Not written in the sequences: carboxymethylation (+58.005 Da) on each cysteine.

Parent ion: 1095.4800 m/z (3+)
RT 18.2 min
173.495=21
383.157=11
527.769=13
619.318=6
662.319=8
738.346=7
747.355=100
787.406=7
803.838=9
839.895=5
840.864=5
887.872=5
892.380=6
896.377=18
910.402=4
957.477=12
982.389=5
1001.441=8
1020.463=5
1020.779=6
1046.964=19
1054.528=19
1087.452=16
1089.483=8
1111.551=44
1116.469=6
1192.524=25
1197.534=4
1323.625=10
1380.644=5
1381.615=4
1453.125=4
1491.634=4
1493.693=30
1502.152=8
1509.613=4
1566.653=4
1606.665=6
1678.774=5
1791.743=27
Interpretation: GPAGPP[Oxidation]GGP[Oxidation]GDKGDP[Oxidation]GEDGQP[Oxidation]GPDGPP[Oxidation]GPAGTTGQR [unlikely, 35%]
Ion assignments:
619.318 y6
787.406 y8
957.477 y10
1054.528 y11
527.769 y11^2+
1111.551 y12
1323.625 y14
662.319 y14^2+
1380.644 y15
1493.693 y16
747.355 y16^2+
1678.774 y18
839.895 y18^2+
1046.964 y22^2+
1453.125 y31^2+
892.380 b11
1192.524 b14
1491.634 b17
1606.665 b18
803.838 b18^2+
1791.743 b20
896.377 b20^2+
1087.452 b24^2+
738.346 y16-H2O^2+
1089.483 parent-H2O^3+
383.157 internal P[Oxidation]GPD

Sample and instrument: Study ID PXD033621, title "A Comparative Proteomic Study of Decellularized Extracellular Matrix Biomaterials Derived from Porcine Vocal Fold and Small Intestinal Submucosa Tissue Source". Species of origin: Sus scrofa. Sample conditions: material: small intestinal submucosa; treatment: decellularized (commercial). Digestion was done with trypsin. For these measurements the instrument was Orbitrap Fusion.